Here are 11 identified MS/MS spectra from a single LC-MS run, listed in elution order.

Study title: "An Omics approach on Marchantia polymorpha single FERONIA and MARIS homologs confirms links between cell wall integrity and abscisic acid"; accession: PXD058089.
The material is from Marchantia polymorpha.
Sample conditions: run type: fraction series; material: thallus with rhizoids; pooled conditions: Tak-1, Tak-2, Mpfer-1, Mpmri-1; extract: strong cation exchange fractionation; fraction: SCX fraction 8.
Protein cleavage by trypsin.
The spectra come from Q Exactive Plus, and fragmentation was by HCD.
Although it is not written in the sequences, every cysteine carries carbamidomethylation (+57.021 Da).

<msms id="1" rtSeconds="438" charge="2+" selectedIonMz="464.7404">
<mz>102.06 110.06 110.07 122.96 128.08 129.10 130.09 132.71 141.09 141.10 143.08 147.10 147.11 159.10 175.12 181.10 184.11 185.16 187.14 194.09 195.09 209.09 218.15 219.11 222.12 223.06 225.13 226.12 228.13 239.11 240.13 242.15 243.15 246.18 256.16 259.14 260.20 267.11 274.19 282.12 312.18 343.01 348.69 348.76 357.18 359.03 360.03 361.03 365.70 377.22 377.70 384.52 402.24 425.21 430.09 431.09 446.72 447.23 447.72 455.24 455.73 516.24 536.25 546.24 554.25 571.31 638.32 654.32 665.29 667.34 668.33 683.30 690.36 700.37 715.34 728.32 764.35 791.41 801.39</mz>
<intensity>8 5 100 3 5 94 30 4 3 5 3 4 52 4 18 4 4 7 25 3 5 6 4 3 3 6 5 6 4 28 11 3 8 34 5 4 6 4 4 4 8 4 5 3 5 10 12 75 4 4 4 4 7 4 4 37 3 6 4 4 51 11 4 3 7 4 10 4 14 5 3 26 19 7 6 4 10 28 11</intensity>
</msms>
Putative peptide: HTSVEEVK (confidence 0.99)
Cleavages seen: 6 of 7 | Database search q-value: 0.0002 | Measured neutral mass: 927.466 Da | Order not shown by the fragments: S3-V4
Peak identities:
- imm E, 102.06
- imm H, 110.07
- y1-H2O, 129.10
- y1-NH3, 130.09
- y1, 147.11
- b2, 239.11
- y2, 246.18
- b4, 425.21
- precursor-H2O++, 455.73
- b5-H2O, 536.25
- b5, 554.25
- b6-H2O, 665.29
- b6, 683.30
- y6, 690.36
- b7-H2O, 764.35
- y7, 791.41

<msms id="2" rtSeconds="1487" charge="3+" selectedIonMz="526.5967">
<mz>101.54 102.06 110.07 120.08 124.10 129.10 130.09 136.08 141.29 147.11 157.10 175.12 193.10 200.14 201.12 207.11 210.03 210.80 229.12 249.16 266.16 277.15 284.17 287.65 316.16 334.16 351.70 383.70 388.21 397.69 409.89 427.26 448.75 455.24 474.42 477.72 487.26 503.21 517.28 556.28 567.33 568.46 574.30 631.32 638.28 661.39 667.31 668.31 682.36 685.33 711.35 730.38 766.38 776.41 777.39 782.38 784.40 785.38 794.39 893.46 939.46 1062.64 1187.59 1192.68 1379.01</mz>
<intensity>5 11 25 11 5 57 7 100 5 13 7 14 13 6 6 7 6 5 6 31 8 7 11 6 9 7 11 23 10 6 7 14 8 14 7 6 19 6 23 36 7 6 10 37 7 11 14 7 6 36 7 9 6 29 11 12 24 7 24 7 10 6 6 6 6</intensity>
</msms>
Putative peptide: KNIAM(ox)GYVETGNHK (confidence 0.99)
Cleavages seen: 9 of 13 | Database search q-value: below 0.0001 | Measured neutral mass: 1576.768 Da | Order not shown by the fragments: K1-A4, G11-N12
Peak identities:
- imm E, 102.06
- imm H, 110.07
- y1-H2O, 129.10
- y1-NH3, 130.09
- imm Y, 136.08
- y1, 147.11
- int(VE-CO), 201.12
- int(VE), 229.12
- y2-H2O, 266.16
- y2, 284.17
- b5++, 287.65
- b6++, 316.16
- y6-H2O++, 334.16
- y7-H2O++, 383.70
- b7++, 397.69
- b4, 427.26
- y4, 455.24
- y5, 556.28
- b5, 574.30
- b6, 631.32
- y6-H2O, 667.31
- y6-NH3, 668.31
- y6, 685.33
- b7-CH4SO, 730.38
- y7-H2O, 766.38
- y7, 784.40
- b7, 794.39
- b8, 893.46

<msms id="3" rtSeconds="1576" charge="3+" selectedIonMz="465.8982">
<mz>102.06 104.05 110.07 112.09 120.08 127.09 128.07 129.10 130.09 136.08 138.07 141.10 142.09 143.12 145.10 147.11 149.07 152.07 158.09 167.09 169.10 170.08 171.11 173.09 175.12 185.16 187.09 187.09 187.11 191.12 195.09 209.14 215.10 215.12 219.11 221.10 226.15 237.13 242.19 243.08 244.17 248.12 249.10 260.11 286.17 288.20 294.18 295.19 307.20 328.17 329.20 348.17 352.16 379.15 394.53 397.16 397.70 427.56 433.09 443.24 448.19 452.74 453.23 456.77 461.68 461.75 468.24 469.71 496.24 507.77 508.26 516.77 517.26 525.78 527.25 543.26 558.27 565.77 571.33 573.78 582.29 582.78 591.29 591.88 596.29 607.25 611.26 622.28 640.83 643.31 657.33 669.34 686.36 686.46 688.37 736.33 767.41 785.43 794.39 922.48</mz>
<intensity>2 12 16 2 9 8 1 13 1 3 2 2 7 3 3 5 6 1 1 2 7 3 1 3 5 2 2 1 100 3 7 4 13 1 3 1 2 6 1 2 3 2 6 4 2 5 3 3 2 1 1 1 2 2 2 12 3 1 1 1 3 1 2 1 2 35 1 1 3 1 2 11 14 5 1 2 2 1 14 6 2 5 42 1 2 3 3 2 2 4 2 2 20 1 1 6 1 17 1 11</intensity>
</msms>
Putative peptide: DVMQHVDGNRPK (confidence 0.99)
Cleavages seen: 9 of 11 | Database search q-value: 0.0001 | Measured neutral mass: 1394.673 Da | Order not shown by the fragments: G8-R10
Peak identities:
- imm M, 104.05
- imm H, 110.07
- imm R-NH3, 112.09
- y1-H2O, 129.10
- y1-NH3, 130.09
- y1, 147.11
- a2, 187.11
- int(HV-CO), 209.14
- b2, 215.10
- y2-H2O, 226.15
- int(HV), 237.13
- y2, 244.17
- int(MQ), 260.11
- y5++, 286.17
- int(GNR), 328.17
- int(HVD), 352.16
- y10+++, 394.53
- int(MQH), 397.16
- y8-H2O++, 452.74
- y8-NH3++, 453.23
- y8++, 461.75
- y9-H2O++, 516.77
- y9-NH3++, 517.26
- y9++, 525.78
- y5, 571.33
- y10-H2O++, 582.29
- y10-NH3++, 582.78
- y10++, 591.29
- b5, 611.26
- y11++, 640.83
- y6-NH3, 669.34
- y6, 686.36
- y7-H2O, 767.41
- y7, 785.43
- y8, 922.48

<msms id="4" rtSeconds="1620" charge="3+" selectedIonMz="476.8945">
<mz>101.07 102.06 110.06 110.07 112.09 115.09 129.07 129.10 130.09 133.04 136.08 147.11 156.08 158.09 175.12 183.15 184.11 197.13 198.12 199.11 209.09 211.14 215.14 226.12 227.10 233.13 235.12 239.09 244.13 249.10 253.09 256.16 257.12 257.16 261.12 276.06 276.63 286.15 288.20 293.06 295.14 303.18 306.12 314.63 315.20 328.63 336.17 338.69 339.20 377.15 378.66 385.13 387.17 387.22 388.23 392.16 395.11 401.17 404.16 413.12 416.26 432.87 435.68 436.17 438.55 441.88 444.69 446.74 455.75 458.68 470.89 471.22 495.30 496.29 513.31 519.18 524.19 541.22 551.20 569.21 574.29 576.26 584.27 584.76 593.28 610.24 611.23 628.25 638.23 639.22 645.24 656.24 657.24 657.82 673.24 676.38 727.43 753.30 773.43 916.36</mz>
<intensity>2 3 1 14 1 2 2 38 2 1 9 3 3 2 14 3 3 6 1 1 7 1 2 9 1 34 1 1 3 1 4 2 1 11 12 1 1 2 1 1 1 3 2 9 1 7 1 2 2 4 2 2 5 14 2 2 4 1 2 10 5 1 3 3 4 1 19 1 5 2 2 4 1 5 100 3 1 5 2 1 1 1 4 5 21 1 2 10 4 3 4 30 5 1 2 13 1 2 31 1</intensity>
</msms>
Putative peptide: DKCDHPYPLQR (confidence 0.98)
Cleavages seen: 10 of 10 | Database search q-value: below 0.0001 | Measured neutral mass: 1427.662 Da | Order not shown by the fragments: none
Peak identities:
- imm Q, 101.07
- imm H, 110.07
- imm R-NH3, 112.09
- imm C(cam), 133.04
- imm Y, 136.08
- y1-NH3, 158.09
- y1, 175.12
- int(PL-CO), 183.15
- int(PL), 211.14
- b2-H2O, 226.12
- b2-NH3, 227.10
- int(PY-CO), 233.13
- int(HP), 235.12
- b2, 244.13
- int(DH), 253.09
- y4++, 257.16
- int(PY), 261.12
- int(CD), 276.06
- y2-NH3, 286.15
- y2, 303.18
- b5++, 328.63
- y5++, 338.69
- int(PLQ), 339.20
- b6++, 377.15
- y6++, 387.22
- b3, 404.16
- int(CDH), 413.12
- y3, 416.26
- y10+++, 438.55
- y7++, 455.75
- b7++, 458.68
- precursor-H2O+++, 470.89
- precursor-NH3+++, 471.22
- y4-H2O, 495.30
- y4-NH3, 496.29
- y4, 513.31
- b4, 519.18
- int(KCDH), 541.22
- y9-H2O++, 584.27
- y9-NH3++, 584.76
- y9++, 593.28
- a5, 628.25
- b5-H2O, 638.23
- b5-NH3, 639.22
- b5, 656.24
- y5, 676.38
- b6, 753.30
- y6, 773.43
- b7, 916.36

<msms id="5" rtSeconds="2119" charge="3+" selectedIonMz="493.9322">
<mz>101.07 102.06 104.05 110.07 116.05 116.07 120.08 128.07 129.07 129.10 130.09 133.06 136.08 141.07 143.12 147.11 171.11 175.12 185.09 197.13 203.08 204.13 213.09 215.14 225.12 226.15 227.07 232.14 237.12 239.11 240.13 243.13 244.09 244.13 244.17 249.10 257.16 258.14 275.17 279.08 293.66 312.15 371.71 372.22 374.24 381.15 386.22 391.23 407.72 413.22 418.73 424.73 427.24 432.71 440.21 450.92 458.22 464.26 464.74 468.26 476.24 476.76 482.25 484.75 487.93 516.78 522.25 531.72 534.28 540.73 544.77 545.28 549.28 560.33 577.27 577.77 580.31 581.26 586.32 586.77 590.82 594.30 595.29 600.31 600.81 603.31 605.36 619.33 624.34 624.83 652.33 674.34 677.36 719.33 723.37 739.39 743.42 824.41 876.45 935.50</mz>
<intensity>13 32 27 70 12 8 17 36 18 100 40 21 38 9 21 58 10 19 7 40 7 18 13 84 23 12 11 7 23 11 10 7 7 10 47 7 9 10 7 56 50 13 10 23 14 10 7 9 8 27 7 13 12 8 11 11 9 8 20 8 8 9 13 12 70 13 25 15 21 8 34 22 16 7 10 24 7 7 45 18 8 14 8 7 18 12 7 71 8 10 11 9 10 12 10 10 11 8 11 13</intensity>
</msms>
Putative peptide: ELGLDKTHPDVQK (confidence 0.99)
Cleavages seen: 11 of 12 | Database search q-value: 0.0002 | Measured neutral mass: 1478.775 Da | Order not shown by the fragments: P9-D10
Peak identities:
- imm Q, 101.07
- a1, 102.06
- imm H, 110.07
- y1-H2O, 129.10
- y1-NH3, 130.09
- y1, 147.11
- a2, 215.14
- b2-H2O, 225.12
- b2, 243.13
- y2-H2O, 257.16
- y2-NH3, 258.14
- y2, 275.17
- y5++, 293.66
- int(PDV), 312.15
- y3, 374.24
- y11+++, 413.22
- int(PDVQ), 440.21
- y12+++, 450.92
- int(KTHP), 464.26
- y8-NH3++, 468.26
- y8++, 476.76
- precursor-H2O+++, 487.93
- y9++, 534.28
- b10-H2O++, 544.77
- y5, 586.32
- y10++, 590.82
- b11-H2O++, 594.30
- b11++, 603.31
- y11++, 619.33
- y6, 723.37
- b7-H2O, 739.39
- y7, 824.41
- b8-H2O, 876.45
- y8-NH3, 935.50

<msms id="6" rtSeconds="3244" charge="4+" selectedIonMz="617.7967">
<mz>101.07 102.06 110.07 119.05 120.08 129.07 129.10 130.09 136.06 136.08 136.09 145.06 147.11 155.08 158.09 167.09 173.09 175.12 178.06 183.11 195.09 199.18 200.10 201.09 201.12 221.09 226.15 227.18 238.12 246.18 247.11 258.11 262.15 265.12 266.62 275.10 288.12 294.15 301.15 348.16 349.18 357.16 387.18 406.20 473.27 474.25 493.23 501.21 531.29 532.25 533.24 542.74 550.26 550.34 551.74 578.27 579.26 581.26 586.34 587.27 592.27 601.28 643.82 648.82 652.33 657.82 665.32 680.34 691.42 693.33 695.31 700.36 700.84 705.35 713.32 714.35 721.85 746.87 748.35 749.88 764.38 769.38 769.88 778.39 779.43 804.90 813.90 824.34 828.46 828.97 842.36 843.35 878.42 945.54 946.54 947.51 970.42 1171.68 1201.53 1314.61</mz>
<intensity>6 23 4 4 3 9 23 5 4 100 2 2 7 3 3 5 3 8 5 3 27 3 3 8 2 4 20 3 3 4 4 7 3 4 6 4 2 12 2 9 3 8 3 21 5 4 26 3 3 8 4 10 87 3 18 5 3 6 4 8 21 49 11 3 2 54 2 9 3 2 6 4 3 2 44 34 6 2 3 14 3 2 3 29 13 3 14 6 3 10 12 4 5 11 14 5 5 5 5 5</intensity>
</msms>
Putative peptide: KYQEEGHETVILAGAEYGSGSSR (confidence 0.99)
Cleavages seen: 15 of 22 | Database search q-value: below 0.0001 | Measured neutral mass: 2467.158 Da | Order not shown by the fragments: K1-E8
Peak identities:
- imm Q, 101.07
- imm E, 102.06
- imm H, 110.07
- int(AG), 129.07
- imm Y, 136.08
- int(GS), 145.06
- y1-NH3, 158.09
- int(AE-CO), 173.09
- y1, 175.12
- int(TV-H2O), 183.11
- int(IL-CO), 199.18
- int(AGA), 200.10
- int(AE), 201.09
- int(TV), 201.12
- int(YG), 221.09
- int(IL), 227.18
- y5-H2O++, 238.12
- int(QE), 258.11
- y2, 262.15
- b4-NH3++, 266.62
- y7-H2O++, 348.16
- y3, 349.18
- y7++, 357.16
- y4, 406.20
- y5, 493.23
- b8++, 501.21
- b9-H2O++, 542.74
- y6, 550.26
- b9++, 551.74
- b10-H2O++, 592.27
- b10++, 601.28
- b11-H2O++, 648.82
- b11++, 657.82
- y7-H2O, 695.31
- b12-H2O++, 705.35
- y7, 713.32
- b12++, 714.35
- b13++, 749.88
- b14-H2O++, 769.38
- b14-H2O++ iso1, 769.88
- b14++, 778.39
- b15-H2O++, 804.90
- b15++, 813.90
- y8-H2O, 824.34
- y8, 842.36
- b16++, 878.42
- y10, 970.42
Looks chimeric with: GHVTADVPKPGTPAYIVK [z=3] - y1 147.11, b2 195.09, y2 246.18, b3 294.15, b6 581.26, b7 680.34, y9 945.54

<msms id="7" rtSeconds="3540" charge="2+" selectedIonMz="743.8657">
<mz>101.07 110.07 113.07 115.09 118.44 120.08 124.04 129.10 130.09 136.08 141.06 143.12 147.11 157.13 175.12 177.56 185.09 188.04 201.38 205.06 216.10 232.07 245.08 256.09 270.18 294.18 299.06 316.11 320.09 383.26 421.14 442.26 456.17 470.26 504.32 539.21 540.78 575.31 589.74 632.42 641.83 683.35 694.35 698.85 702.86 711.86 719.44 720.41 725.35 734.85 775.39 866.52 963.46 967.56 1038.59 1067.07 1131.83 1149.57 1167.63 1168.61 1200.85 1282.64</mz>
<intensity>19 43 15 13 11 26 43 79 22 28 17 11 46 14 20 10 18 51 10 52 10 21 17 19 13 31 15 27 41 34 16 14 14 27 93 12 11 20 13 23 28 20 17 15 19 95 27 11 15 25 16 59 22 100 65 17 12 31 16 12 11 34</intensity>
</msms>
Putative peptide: GM(ox)DEATFSKPLFK (confidence 0.99)
Cleavages seen: 10 of 12 | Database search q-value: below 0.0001 | Measured neutral mass: 1485.717 Da | Order not shown by the fragments: G1-M2, P10-L11
Peak identities:
- imm F, 120.08
- y1-H2O, 129.10
- y1-NH3, 130.09
- b2-CH4SO, 141.06
- y1, 147.11
- b2, 205.06
- int(DE), 245.08
- b3-CH4SO, 256.09
- y2, 294.18
- int(DEA), 316.11
- b3, 320.09
- b5-CH4SO, 456.17
- y4, 504.32
- y10-H2O++, 575.31
- y5, 632.42
- y11++, 641.83
- precursor-CH4SO++, 711.86
- y6, 719.44
- precursor-H2O++, 734.85
- y7, 866.52
- y8, 967.56
- y9, 1038.59
- y10, 1167.63

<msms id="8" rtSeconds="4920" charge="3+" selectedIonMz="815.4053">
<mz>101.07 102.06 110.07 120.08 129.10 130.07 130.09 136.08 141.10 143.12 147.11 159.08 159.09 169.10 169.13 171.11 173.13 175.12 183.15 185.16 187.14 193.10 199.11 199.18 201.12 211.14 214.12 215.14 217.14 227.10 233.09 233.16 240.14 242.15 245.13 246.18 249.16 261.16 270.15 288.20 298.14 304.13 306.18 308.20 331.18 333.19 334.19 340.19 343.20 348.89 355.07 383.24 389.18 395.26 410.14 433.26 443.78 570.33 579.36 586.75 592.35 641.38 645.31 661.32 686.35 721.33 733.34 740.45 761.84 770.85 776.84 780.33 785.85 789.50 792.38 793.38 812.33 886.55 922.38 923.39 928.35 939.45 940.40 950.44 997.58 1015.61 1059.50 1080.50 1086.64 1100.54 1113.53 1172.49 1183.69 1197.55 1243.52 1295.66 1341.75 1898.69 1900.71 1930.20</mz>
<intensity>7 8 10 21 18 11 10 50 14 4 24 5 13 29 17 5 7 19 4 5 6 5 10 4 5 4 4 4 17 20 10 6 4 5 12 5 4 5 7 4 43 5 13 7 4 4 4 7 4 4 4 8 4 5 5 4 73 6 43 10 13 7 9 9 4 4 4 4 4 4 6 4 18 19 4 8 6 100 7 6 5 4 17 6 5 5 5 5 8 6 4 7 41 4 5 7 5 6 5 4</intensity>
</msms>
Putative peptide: LMFM(ox)DGTGAYSAPAEPPIPVHVK (confidence 0.99)
Cleavages seen: 13 of 22 | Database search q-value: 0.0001 | Measured neutral mass: 2443.194 Da | Order not shown by the fragments: L1-M2, F3-T7, G8-A9, S11-A12, P17-I18, P19-V20
Peak identities:
- imm E, 102.06
- imm H, 110.07
- imm F, 120.08
- y1-H2O, 129.10
- y1-NH3, 130.09
- imm Y, 136.08
- int(AP-CO), 141.10
- y1, 147.11
- int(AP), 169.10
- int(PI-CO), 183.15
- int(EP-CO), 199.11
- int(PI), 211.14
- a2, 217.14
- int(EP), 227.10
- int(APA), 240.14
- b2, 245.13
- y2, 246.18
- int(PAE), 298.14
- int(PPI), 308.20
- int(PVH), 334.19
- y3, 383.24
- y7++, 395.26
- int(FM(ox)D), 410.14
- int(PVHV), 433.26
- y8++, 443.78
- y5, 579.36
- y11++, 592.35
- y7, 789.50
- b7, 812.33
- y8, 886.55
- b9-H2O, 922.38
- b9, 940.40
- y9-H2O, 997.58
- y9, 1015.61
- y10, 1086.64
- y21++, 1100.54
- b11-H2O, 1172.49
- y11, 1183.69
- b12-H2O, 1243.52
- y13, 1341.75

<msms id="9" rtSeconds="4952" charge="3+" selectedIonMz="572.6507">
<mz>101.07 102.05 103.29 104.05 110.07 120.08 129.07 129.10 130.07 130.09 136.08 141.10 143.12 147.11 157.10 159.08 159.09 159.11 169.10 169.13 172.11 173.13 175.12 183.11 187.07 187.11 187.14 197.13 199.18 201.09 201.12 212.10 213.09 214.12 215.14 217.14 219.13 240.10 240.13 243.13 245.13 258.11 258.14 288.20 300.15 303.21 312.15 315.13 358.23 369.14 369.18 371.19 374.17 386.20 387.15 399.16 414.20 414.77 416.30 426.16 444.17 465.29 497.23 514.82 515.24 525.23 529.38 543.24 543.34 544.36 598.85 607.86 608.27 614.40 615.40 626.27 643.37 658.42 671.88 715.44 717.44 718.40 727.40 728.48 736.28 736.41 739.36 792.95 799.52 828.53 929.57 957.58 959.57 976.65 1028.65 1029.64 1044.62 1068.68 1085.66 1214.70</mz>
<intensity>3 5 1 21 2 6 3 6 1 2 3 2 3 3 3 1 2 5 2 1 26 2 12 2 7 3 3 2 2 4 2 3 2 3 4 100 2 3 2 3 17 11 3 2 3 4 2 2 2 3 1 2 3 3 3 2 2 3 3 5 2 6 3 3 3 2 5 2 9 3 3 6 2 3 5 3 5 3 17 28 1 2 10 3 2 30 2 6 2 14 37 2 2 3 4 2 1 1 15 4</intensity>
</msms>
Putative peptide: MIEGAEGVTLGELLKR (confidence 0.99)
Cleavages seen: 15 of 15 | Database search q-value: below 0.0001 | Measured neutral mass: 1714.930 Da | Order not shown by the fragments: none
Peak identities:
- int(GA-CO), 101.07
- imm E, 102.05
- imm M, 104.05
- int(GA), 129.07
- int(GV-CO), 129.10
- int(GV), 157.10
- int(EG-CO), 159.08
- int(VT-CO), 173.13
- y1, 175.12
- int(VT-H2O), 183.11
- int(EG), 187.07
- int(TL-CO), 187.14
- int(TL-H2O), 197.13
- int(AE), 201.09
- int(VT), 201.12
- int(TL), 215.14
- a2, 217.14
- int(EGA-H2O), 240.10
- int(GVT-H2O), 240.13
- int(IE), 243.13
- b2, 245.13
- int(EGA), 258.11
- int(GVT), 258.14
- int(IEG), 300.15
- y2, 303.21
- int(GAEG), 315.13
- y6++, 358.23
- int(IEGA), 371.19
- b3, 374.17
- int(EGAE), 387.15
- y7++, 414.77
- y3, 416.30
- y8++, 465.29
- y9++, 514.82
- y4, 529.38
- y10++, 543.34
- y11-H2O++, 598.85
- y11++, 607.86
- y12++, 643.37
- y5, 658.42
- y13++, 671.88
- y6, 715.44
- y14-H2O++, 727.40
- y14++, 736.41
- y15++, 792.95
- y7, 828.53
- y8, 929.57
- y9, 1028.65
- y10, 1085.66
- y11, 1214.70

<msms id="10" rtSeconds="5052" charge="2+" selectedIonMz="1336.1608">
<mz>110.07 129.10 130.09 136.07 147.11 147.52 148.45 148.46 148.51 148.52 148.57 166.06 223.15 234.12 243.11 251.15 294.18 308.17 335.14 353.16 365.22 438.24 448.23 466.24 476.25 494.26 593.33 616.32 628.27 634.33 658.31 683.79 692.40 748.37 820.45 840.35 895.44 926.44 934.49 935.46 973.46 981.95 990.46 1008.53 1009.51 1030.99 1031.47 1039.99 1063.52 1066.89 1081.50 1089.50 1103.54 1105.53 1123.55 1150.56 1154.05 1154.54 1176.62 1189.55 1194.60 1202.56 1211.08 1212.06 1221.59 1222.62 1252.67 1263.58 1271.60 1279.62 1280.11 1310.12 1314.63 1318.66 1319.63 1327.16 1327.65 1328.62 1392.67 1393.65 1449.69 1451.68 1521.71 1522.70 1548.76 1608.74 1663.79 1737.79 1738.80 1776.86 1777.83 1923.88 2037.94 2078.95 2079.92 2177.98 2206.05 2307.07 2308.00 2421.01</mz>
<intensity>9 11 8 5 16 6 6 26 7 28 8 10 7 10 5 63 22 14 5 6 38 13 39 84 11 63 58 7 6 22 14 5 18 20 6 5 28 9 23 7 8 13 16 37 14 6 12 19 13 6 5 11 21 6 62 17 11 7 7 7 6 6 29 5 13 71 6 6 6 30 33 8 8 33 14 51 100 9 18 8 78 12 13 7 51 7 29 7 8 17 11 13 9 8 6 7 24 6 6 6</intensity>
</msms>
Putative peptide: LHGGTPANFLDVGGNASENQVVEAFK (confidence 0.99)
Cleavages seen: 21 of 25 | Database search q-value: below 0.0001 | Measured neutral mass: 2670.307 Da | Order not shown by the fragments: L1-H2, G4-T5, P6-A7, G14-N15
Peak identities:
- imm H, 110.07
- y1-H2O, 129.10
- y1-NH3, 130.09
- y1, 147.11
- a2, 223.15
- int(NQ), 243.11
- b2, 251.15
- y2, 294.18
- b3, 308.17
- int(HGGT), 353.16
- y3, 365.22
- a5, 438.24
- b5-H2O, 448.23
- b5, 466.24
- y4-H2O, 476.25
- y4, 494.26
- y5, 593.33
- b7-H2O, 616.32
- b7, 634.33
- int(PANFLD), 658.31
- y6, 692.40
- b8, 748.37
- y7, 820.45
- b9, 895.44
- b19++, 926.44
- y8, 934.49
- b20-NH3++, 981.95
- b20++, 990.46
- b10, 1008.53
- b21-H2O++, 1030.99
- b21-NH3++, 1031.47
- b21++, 1039.99
- y9, 1063.52
- y21++, 1103.54
- b11-H2O, 1105.53
- b11, 1123.55
- y10, 1150.56
- b23++, 1154.05
- y24-NH3++, 1202.56
- y24++, 1211.08
- y11, 1221.59
- b12, 1222.62
- b13, 1279.62
- b14-H2O, 1318.66
- b14-NH3, 1319.63
- precursor-H2O++, 1327.16
- precursor-NH3++, 1327.65
- y13, 1392.67
- y14, 1449.69
- y15, 1548.76
- b17, 1608.74
- y16, 1663.79
- b18, 1737.79
- b18 iso1, 1738.80
- y17, 1776.86
- b21, 2078.95
- y21, 2206.05
- b23, 2307.07

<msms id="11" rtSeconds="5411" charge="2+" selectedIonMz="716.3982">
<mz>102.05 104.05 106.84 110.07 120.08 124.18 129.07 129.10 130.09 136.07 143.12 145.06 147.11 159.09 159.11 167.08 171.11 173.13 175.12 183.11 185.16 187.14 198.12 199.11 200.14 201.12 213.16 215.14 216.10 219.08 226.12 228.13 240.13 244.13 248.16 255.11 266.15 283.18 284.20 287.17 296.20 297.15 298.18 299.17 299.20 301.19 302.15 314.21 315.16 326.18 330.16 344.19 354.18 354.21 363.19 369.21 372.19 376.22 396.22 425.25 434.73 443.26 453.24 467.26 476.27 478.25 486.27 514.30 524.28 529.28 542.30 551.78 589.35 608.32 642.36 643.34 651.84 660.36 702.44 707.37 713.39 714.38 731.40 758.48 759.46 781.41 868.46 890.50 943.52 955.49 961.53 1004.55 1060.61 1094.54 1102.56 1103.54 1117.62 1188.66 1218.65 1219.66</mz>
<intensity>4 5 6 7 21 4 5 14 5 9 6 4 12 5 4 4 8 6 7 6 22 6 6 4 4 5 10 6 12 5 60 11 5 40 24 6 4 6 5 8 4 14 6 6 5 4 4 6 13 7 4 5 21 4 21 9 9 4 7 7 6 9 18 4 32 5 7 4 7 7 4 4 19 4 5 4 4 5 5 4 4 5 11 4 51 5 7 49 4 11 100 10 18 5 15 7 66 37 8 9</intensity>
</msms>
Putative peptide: GSVAGVAMGLILDTK (confidence 0.99)
Cleavages seen: 13 of 14 | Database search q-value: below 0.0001 | Measured neutral mass: 1430.782 Da | Order not shown by the fragments: G1-S2
Peak identities:
- imm M, 104.05
- int(AG), 129.07
- y1-H2O, 129.10
- y1-NH3, 130.09
- int(VA-CO), 143.12
- b2, 145.06
- y1, 147.11
- int(VA), 171.11
- b3-H2O, 226.12
- int(VAG), 228.13
- b3, 244.13
- y2, 248.16
- int(GLI), 284.20
- a4, 287.17
- b4-H2O, 297.15
- int(AGVA), 299.17
- int(VAM), 302.15
- b4, 315.16
- int(LDT), 330.16
- a5, 344.19
- b5-H2O, 354.18
- y3, 363.19
- b5, 372.19
- b6-H2O, 453.24
- y4, 476.27
- b7-H2O, 524.28
- b7, 542.30
- y5, 589.35
- y6, 702.44
- y7, 759.46
- y8, 890.50
- y9-H2O, 943.52
- y9, 961.53
- y10, 1060.61
- y11, 1117.62
- y12, 1188.66